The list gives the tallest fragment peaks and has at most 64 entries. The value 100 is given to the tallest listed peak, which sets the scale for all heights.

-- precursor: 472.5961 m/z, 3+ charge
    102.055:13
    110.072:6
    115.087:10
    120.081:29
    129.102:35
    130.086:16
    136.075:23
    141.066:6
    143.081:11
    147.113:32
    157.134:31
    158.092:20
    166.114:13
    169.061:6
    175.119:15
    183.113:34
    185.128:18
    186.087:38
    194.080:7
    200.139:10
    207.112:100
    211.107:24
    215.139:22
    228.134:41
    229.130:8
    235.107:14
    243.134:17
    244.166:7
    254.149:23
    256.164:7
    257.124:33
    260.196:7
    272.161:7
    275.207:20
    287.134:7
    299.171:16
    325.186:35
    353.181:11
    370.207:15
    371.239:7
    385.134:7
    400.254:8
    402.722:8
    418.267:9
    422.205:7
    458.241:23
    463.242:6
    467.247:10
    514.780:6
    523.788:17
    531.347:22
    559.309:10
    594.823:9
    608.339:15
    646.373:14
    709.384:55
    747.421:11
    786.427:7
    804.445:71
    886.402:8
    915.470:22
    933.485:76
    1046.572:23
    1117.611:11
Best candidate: LNAAIEGTDLE[Methyl]KK [fairly confident]
Mods: methylation on E11 | Theoretical neutral mass: 1414.7668 Da | Error: -0.2 ppm | Cleavages seen: 11 of 12 | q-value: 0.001
Ions assigned:
    102.055:13 = imm E
    110.072:6 = unknown
    115.087:10 = int AA-CO
    120.081:29 = unknown
    129.102:35 = y1-H2O
    130.086:16 = y1-NH3
    136.075:23 = unknown
    141.066:6 = unknown
    143.081:11 = int AA
    147.113:32 = y1
    157.134:31 = int AI-CO
    158.092:20 = int NA-CO
    166.114:13 = unknown
    169.061:6 = unknown
    175.119:15 = unknown
    183.113:34 = unknown
    185.128:18 = int AI
    186.087:38 = int NA
    194.080:7 = unknown
    200.139:10 = a2
    207.112:100 = unknown
    211.107:24 = b2-NH3
    215.139:22 = int IE-CO
    228.134:41 = b2
    229.130:8 = unknown
    235.107:14 = unknown
    243.134:17 = int IE
    244.166:7 = int E[Methyl]K-CO
    254.149:23 = int E[Methyl]K-H2O
    256.164:7 = int AAI
    257.124:33 = int NAA
    260.196:7 = unknown
    272.161:7 = int E[Methyl]K
    275.207:20 = y2
    287.134:7 = unknown
    299.171:16 = b3
    325.186:35 = unknown
    353.181:11 = b4-NH3
    370.207:15 = b4
    371.239:7 = unknown
    385.134:7 = unknown
    400.254:8 = y3-H2O
    402.722:8 = y7^2
    418.267:9 = y3
    422.205:7 = unknown
    458.241:23 = y8-H2O^2
    463.242:6 = unknown
    467.247:10 = y8^2
    514.780:6 = y9-H2O^2
    523.788:17 = y9^2
    531.347:22 = y4
    559.309:10 = y10^2
    594.823:9 = y11^2
    608.339:15 = unknown
    646.373:14 = y5
    709.384:55 = unknown
    747.421:11 = y6
    786.427:7 = y7-H2O
    804.445:71 = y7
    886.402:8 = unknown
    915.470:22 = y8-H2O
    933.485:76 = y8
    1046.572:23 = y9
    1117.611:11 = y10

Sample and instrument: This one is from Maribacter sp. MAR_2009_72. Sample details: strain: MAR_2009_72 (DSM 29384); material: cells; medium: HaHa_100V with 0.3 g/L casamino acids; treatment: galactose; dose: 2 g/L; time: harvest at OD600 0.25. The protease here was trypsin. MS/MS on Q Exactive HF, fragmentation by HCD.